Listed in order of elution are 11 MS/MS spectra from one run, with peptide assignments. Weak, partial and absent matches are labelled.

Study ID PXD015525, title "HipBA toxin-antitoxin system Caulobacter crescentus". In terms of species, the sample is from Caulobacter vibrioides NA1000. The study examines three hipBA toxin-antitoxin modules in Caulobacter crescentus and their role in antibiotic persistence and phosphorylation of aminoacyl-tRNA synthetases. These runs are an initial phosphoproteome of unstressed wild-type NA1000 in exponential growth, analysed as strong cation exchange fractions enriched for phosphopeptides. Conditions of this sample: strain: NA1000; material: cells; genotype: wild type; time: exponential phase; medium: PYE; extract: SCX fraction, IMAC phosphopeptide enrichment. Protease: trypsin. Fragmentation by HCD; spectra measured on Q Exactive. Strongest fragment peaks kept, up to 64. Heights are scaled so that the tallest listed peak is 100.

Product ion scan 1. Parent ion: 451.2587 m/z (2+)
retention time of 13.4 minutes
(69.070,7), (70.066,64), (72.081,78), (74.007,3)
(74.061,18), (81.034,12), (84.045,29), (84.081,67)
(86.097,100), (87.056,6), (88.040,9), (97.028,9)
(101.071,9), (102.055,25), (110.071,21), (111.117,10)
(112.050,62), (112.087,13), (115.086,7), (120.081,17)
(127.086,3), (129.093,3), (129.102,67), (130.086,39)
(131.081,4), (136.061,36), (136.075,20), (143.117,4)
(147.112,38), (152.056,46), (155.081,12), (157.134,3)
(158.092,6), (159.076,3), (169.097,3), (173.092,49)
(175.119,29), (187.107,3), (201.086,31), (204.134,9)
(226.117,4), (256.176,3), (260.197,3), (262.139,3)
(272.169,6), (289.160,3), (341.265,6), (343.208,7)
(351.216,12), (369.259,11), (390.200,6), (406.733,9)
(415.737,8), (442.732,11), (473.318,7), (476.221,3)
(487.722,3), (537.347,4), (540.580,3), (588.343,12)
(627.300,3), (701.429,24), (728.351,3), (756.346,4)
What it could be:
- AEIDRLGK	90%
Calculated mass: 900.5029 Da
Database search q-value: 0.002
Protein: DNA-directed RNA polymerase subunit beta (rpoB, B8GZW7)
Measured neutral mass: 900.503 Da
Ions assigned: 84.045 -> E-H2O immonium, 84.081 -> K-NH3 immonium, 86.097 -> L/I immonium, 88.040 -> D immonium, 102.055 -> E immonium, 112.087 -> R-NH3 immonium, 129.102 -> y1-H2O, 130.086 -> y1-NH3, 147.112 -> y1, 173.092 -> a2, 187.107 -> y2-NH3, 201.086 -> b2, 204.134 -> y2, 351.216 -> y6^2+, 406.733 -> y7-H2O^2+, 415.737 -> y7^2+, 473.318 -> y4, 588.343 -> y5, 701.429 -> y6

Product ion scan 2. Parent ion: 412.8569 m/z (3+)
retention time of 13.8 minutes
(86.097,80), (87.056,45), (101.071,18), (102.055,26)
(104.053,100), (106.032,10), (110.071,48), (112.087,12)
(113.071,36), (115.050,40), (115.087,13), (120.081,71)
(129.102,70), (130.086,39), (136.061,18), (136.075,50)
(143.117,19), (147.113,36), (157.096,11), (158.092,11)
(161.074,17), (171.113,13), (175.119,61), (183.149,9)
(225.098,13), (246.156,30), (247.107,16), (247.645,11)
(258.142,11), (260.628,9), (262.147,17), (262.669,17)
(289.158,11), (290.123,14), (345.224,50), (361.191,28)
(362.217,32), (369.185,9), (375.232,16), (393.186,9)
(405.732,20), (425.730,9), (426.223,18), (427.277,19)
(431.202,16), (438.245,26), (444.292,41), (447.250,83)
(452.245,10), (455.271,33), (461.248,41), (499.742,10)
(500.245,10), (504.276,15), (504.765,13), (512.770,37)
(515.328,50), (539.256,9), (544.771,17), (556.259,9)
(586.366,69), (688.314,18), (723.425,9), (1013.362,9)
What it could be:
- GGMT(+79.97)SHAAVVAR	90%
- GGMTS(+79.97)HAAVVAR	10%
Calculated mass: 1235.5482 Da
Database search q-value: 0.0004
Protein: Pyruvate, phosphate dikinase (CCNA_01538, A0A0H3C7L8)
Measured neutral mass: 1235.549 Da
Ions assigned, taking the likeliest candidate: 87.056 -> a2, 104.053 -> M immonium, 110.071 -> H immonium, 112.087 -> R-NH3 immonium, 115.050 -> b2, 143.117 -> int AV-CO, 158.092 -> y1-NH3, 171.113 -> int AV, 175.119 -> y1, 225.098 -> int SH, 246.156 -> y2, 345.224 -> y3, 362.217 -> y7^2+, 405.732 -> y8^2+, 444.292 -> y4, 447.250 -> y9-H3PO4^2+, 512.770 -> y10-H3PO4^2+, 515.328 -> y5, 586.366 -> y6, 723.425 -> y7

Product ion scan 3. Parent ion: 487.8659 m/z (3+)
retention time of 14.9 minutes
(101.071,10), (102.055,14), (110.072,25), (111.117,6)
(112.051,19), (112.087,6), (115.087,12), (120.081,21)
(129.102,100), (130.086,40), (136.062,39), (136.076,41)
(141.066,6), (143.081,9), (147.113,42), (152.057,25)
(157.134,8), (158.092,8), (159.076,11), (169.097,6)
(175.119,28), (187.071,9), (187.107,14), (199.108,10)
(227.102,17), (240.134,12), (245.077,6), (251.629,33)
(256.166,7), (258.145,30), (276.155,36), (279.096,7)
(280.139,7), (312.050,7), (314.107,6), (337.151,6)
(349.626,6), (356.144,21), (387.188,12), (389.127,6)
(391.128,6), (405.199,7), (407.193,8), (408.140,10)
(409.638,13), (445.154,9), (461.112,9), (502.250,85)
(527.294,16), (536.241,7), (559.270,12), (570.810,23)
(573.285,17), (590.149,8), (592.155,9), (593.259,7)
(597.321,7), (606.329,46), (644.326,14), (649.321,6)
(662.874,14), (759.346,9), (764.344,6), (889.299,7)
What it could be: unassigned
Measured neutral mass: 1460.576 Da

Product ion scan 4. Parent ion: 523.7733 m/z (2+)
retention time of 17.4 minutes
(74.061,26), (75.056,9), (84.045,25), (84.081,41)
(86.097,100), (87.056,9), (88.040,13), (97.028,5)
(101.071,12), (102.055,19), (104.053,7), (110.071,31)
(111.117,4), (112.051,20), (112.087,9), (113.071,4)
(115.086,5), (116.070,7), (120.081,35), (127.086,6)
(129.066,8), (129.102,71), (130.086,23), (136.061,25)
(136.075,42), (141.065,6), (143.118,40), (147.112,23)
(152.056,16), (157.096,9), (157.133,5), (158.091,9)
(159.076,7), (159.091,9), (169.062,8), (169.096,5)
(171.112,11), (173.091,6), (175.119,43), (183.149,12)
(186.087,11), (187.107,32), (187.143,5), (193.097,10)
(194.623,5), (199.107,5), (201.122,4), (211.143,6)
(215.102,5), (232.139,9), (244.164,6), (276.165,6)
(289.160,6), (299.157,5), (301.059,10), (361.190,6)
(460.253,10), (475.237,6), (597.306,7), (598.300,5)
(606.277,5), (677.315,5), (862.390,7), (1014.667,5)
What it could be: no peptide assigned
Measured neutral mass: 1045.532 Da

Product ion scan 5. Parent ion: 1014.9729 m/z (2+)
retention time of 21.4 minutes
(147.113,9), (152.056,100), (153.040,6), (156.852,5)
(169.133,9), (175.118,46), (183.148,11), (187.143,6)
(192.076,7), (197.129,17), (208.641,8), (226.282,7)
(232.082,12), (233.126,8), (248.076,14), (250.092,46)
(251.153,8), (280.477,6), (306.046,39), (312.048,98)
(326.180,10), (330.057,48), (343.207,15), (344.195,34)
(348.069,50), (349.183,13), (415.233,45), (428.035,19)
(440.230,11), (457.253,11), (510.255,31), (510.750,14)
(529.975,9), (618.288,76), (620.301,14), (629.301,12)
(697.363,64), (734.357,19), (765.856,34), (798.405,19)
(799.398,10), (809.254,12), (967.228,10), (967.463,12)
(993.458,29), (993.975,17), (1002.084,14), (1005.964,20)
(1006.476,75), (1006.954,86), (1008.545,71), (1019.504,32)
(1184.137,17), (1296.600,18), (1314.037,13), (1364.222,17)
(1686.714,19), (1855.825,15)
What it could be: not identified
Measured neutral mass: 2027.931 Da

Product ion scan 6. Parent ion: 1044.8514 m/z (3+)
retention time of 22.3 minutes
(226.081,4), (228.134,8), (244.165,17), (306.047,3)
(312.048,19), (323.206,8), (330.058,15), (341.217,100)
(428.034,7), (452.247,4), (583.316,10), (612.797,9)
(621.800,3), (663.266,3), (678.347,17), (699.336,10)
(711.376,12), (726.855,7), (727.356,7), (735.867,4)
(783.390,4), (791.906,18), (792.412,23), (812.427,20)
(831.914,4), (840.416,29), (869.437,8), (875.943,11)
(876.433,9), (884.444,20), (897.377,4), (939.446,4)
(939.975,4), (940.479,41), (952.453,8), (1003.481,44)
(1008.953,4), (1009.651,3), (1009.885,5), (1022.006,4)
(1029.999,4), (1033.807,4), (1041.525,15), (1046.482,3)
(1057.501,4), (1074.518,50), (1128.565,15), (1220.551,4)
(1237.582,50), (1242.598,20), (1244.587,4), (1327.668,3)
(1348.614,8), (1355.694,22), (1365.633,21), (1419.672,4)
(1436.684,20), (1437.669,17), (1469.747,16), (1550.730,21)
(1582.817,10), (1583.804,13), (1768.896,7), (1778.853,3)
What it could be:
- AGVAERDIQTSNLNLNAQYAYEQNQPPK	90%
- AGIADRDIQTSNLNLNAQYAYEQNQPPK	5%
Calculated mass: 3131.5272 Da
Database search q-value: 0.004
Protein: SIMPL domain-containing protein (CA606_09250, A0A290MKJ0)
Measured neutral mass: 3131.532 Da
Ions assigned, taking the likeliest candidate: 228.134 -> b3, 244.165 -> y2, 323.206 -> y3-H2O, 341.217 -> y3, 452.247 -> y4-NH3, 583.316 -> y5, 612.797 -> b12-H2O^2+, 621.800 -> b12^2+, 678.347 -> b13^2+, 699.336 -> b7, 711.376 -> y6, 726.855 -> b14-NH3^2+, 727.356 -> b14-NH3^2+ isotope, 783.390 -> b15-NH3^2+, 791.906 -> b15^2+, 792.412 -> b15^2+ isotope, 812.427 -> b8, 840.416 -> y7, 875.943 -> b17-NH3^2+, 884.444 -> b17^2+, 939.975 -> b18-NH3^2+, 940.479 -> b9, 1003.481 -> y8, 1029.999 -> b19^2+, 1041.525 -> b10, 1057.501 -> y9-NH3, 1074.518 -> y9, 1128.565 -> b11, 1220.551 -> y10-NH3, 1237.582 -> y10, 1242.598 -> b12, 1348.614 -> y11-NH3, 1355.694 -> b13, 1365.633 -> y11, 1419.672 -> y12-NH3, 1436.684 -> y12, 1469.747 -> b14, 1550.730 -> y13, 1582.817 -> b15

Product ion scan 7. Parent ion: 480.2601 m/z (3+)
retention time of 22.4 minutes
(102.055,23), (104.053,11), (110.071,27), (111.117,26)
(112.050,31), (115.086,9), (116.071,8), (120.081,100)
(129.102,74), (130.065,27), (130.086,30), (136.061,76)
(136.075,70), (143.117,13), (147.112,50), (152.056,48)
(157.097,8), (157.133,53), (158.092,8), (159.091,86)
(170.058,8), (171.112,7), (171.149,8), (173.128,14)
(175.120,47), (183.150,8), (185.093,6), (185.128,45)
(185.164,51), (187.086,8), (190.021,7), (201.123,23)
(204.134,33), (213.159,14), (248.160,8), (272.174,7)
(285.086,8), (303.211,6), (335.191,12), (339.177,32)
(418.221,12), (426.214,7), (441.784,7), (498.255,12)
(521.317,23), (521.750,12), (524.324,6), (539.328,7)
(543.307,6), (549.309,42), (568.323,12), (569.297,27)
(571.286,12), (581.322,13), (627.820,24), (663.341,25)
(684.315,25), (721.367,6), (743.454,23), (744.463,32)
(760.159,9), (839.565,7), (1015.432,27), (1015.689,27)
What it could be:
- IALVGDRAFYEGK	85%
- anything else	15%
Calculated mass: 1437.7616 Da
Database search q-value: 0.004
Protein: Glutathione hydrolase proenzyme (CCNA_00103, A0A0H3C2R7)
Measured neutral mass: 1437.758 Da
Ions assigned: 102.055 -> E immonium, 120.081 -> F immonium, 129.102 -> y1-H2O, 130.086 -> y1-NH3, 136.075 -> Y immonium, 147.112 -> y1, 157.133 -> a2, 185.128 -> b2, 204.134 -> y2, 521.750 -> y9^2+, 571.286 -> y10^2+, 627.820 -> y11^2+, 663.341 -> y12^2+

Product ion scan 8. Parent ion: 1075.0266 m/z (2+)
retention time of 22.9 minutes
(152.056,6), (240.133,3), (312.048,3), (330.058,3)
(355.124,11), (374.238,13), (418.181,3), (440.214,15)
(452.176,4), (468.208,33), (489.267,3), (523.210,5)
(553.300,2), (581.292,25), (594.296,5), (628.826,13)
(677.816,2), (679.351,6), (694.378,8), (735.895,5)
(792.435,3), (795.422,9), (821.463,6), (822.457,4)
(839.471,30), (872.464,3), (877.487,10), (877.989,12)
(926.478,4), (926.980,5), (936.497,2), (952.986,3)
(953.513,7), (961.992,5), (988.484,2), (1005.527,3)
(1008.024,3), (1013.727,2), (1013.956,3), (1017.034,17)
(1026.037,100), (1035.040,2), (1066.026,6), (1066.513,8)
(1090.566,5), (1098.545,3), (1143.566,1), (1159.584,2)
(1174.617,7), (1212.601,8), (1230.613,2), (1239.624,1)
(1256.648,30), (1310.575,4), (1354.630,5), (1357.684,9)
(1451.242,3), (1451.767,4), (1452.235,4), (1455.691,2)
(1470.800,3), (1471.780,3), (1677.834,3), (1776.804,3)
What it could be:
- (-17.03)-QADGLLLTPS(+79.97)HNPPRDGGIK	99%
Calculated mass: 2148.0365 Da
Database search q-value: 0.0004
Protein: Phosphoglucomutase (CCNA_00083, A0A0H3C2P3)
Measured neutral mass: 2148.039 Da
Ions assigned: 355.124 -> b4, 374.238 -> y4, 440.214 -> a5, 468.208 -> b5, 489.267 -> y5, 553.300 -> a6, 581.292 -> b6, 628.826 -> y12-H3PO4^2+, 677.816 -> y12^2+, 679.351 -> y13-H3PO4^2+, 694.378 -> b7, 735.895 -> y14-H3PO4^2+, 792.435 -> y15-H3PO4^2+, 795.422 -> b8, 821.463 -> y8-H2O, 839.471 -> y8, 877.487 -> y17-H3PO4^2+, 877.989 -> y17-H3PO4^2+ isotope, 926.478 -> y17^2+, 926.980 -> y17^2+ isotope, 952.986 -> b19-H3PO4^2+, 953.513 -> y9, 1026.037 -> precursor-H3PO4^2+, 1066.026 -> precursor-H2O^2+, 1066.513 -> precursor-NH3^2+, 1090.566 -> y10, 1098.545 -> b11-H3PO4, 1159.584 -> y11-H3PO4, 1212.601 -> b12-H3PO4, 1256.648 -> y12-H3PO4, 1310.575 -> b12, 1354.630 -> y12, 1357.684 -> y13-H3PO4, 1677.834 -> b16-H3PO4

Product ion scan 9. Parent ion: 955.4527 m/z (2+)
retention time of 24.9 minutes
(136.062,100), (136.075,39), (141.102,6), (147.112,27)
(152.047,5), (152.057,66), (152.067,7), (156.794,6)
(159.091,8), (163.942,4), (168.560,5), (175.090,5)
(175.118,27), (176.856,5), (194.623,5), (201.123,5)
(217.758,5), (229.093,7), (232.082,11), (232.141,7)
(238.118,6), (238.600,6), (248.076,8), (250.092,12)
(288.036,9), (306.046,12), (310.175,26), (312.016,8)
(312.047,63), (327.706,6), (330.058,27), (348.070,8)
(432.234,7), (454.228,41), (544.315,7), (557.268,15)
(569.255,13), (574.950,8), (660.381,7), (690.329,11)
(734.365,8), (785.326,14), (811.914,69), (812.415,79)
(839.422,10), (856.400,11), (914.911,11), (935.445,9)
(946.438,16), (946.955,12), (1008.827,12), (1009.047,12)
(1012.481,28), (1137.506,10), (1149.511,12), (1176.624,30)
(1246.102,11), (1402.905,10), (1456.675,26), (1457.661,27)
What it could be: not identified
Measured neutral mass: 1908.891 Da

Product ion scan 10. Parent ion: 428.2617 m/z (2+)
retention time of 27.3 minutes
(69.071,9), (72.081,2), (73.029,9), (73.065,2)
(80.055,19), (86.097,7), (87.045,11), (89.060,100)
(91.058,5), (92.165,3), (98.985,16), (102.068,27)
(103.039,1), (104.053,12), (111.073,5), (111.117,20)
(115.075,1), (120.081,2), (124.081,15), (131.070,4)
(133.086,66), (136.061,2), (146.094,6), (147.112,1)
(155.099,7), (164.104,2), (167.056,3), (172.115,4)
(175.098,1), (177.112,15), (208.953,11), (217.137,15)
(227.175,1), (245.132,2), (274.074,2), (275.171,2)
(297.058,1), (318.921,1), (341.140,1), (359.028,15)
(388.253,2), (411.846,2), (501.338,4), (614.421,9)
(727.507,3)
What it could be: not identified
Measured neutral mass: 854.509 Da

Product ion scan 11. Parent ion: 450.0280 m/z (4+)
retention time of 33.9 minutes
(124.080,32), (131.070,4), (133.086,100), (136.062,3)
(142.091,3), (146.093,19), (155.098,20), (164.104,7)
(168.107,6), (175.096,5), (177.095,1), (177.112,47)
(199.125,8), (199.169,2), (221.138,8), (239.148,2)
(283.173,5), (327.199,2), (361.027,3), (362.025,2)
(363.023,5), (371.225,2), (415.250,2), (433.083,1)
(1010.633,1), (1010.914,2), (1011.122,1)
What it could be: no peptide assigned
Measured neutral mass: 1796.083 Da